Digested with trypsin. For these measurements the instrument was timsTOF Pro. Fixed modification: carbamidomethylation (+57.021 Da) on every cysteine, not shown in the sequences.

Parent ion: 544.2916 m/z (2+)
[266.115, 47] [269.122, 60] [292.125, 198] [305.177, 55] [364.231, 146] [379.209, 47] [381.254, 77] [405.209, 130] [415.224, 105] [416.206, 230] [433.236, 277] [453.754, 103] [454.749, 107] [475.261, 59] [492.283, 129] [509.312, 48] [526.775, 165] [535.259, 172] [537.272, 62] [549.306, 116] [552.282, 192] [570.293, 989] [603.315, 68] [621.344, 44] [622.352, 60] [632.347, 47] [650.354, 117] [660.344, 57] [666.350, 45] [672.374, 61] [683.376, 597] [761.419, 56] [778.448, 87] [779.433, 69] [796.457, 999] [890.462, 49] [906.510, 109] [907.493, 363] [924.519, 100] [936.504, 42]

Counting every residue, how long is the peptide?
Its length is 9 residues.

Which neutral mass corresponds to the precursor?
By the relation M = (m/z − 1.00728) × 2, M is 1086.569 Da.

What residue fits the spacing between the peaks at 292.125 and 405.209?
A difference of 113.084 is observed; it matches leucine or isoleucine (L/I), residue mass 113.084.

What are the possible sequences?
YQLIHQGTK, probability 99%

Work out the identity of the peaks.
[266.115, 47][?] [269.122, 60][?] [292.125, 198][b2] [305.177, 55][y3] [364.231, 146][int(LIH)] [379.209, 47][?] [381.254, 77][?] [405.209, 130][b3] [415.224, 105][y4-H2O] [416.206, 230][y4-NH3] [433.236, 277][y4] [453.754, 103][y8-H2O^2] [454.749, 107][?] [475.261, 59][?] [492.283, 129][?] [509.312, 48][?] [526.775, 165][?] [535.259, 172][?] [537.272, 62][?] [549.306, 116][?] [552.282, 192][y5-H2O] [570.293, 989][y5] [603.315, 68][?] [621.344, 44][?] [622.352, 60][?] [632.347, 47][?] [650.354, 117][?] [660.344, 57][?] [666.350, 45][y6-NH3] [672.374, 61][?] [683.376, 597][y6] [761.419, 56][?] [778.448, 87][y7-H2O] [779.433, 69][y7-NH3] [796.457, 999][y7] [890.462, 49][?] [906.510, 109][y8-H2O] [907.493, 363][y8-NH3] [924.519, 100][y8] [936.504, 42][?]

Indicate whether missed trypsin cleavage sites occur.
There are none.

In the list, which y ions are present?
y3, y4, y5, y6, y7 and y8.